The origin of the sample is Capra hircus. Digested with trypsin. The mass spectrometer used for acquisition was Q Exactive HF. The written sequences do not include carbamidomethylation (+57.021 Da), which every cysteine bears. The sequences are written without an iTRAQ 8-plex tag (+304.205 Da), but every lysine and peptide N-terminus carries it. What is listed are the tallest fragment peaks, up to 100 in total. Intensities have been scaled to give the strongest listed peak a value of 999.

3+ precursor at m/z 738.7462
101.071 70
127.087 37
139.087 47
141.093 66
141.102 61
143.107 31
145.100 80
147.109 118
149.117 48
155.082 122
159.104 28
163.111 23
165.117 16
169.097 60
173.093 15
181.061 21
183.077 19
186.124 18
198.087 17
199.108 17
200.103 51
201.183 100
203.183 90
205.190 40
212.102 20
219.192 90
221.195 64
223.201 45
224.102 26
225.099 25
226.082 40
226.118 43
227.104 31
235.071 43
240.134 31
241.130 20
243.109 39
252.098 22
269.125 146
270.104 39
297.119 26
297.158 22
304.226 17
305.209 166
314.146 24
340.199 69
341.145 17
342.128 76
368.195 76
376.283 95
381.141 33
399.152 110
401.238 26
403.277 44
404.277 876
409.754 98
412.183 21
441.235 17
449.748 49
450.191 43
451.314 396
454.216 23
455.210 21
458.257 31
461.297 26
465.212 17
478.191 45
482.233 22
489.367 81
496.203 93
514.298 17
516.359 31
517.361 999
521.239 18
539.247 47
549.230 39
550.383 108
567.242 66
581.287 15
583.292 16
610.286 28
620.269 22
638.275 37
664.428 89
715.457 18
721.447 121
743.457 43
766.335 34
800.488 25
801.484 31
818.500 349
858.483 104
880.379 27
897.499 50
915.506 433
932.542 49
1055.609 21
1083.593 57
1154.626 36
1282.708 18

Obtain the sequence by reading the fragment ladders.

Neutral precursor mass: 2213.217 Da, from m/z 738.7462 at charge 3+.

y series read C-terminus first; origin at water plus a proton (19.018):
y1 451.314: +432.296 = K(+304.21)
y2 550.383: +99.069 = V
y3 664.428: +114.045 = N
y4 721.447: +57.019 = G
y5 818.500: +97.053 = P
y6 932.542: +114.042 = N
Step from the final y ion to the whole peptide (MH+): 1281.68 = a stretch that the mass alone does not identify

b ladder (N-terminus first), start = proton (1.007):
b1 404.277: +403.270 = V with the terminal +304.21
b2 517.361: +113.084 = L/I
b4 743.457: +226.096 = tentatively E + P, order unknown
b5 858.483: +115.026 = D
b6 915.506: +57.023 = G
b8 1083.593: +168.087 = tentatively A + P, order unknown
b9 1154.626: +71.033 = A

Across the two ladders, b 1154.626 to the complement of y 932.542: 128.06 = Q

Putting the steps together: VL[226.096]DG[168.087]AQNPGNVK. This is not a full sequence. Mass does not tell L from I, so L stands for either.

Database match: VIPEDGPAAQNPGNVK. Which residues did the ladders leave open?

PE accounts for the 226.096 gap (calc. 226.095).
PA accounts for the 168.087 gap (calc. 168.090).
Whole peptide: calculated 2213.227 Da, measured 2213.217.

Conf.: secure
Ion assignments: [(451.314, "y1"), (550.383, "y2"), (664.428, "y3"), (721.447, "y4"), (818.500, "y5"), (409.754, "y5^2+"), (932.542, "y6"), (404.277, "b1"), (517.361, "b2"), (743.457, "b4"), (858.483, "b5"), (915.506, "b6"), (1083.593, "b8"), (1154.626, "b9"), (401.238, "y5-NH3^2+"), (458.257, "y6-NH3^2+"), (897.499, "b6-H2O"), (376.283, "a1"), (489.367, "a2"), (715.457, "a4"), (127.087, "internal GP-CO"), (141.102, "internal PA-CO"), (155.082, "internal GP"), (169.097, "internal PA"), (200.103, "internal AQ"), (212.102, "internal NP"), (226.118, "internal GPA"), (240.134, "internal PAA"), (243.109, "internal QN"), (269.125, "internal NPG"), (314.146, "internal AQN"), (341.145, "internal DGPA"), (342.128, "internal PED"), (399.152, "internal PEDG"), (455.210, "internal IPED"), (482.233, "internal PAAQN"), (496.203, "internal PEDGP"), (567.242, "internal PEDGPA"), (101.071, "imm(Q)"), (305.209, "tag ion")]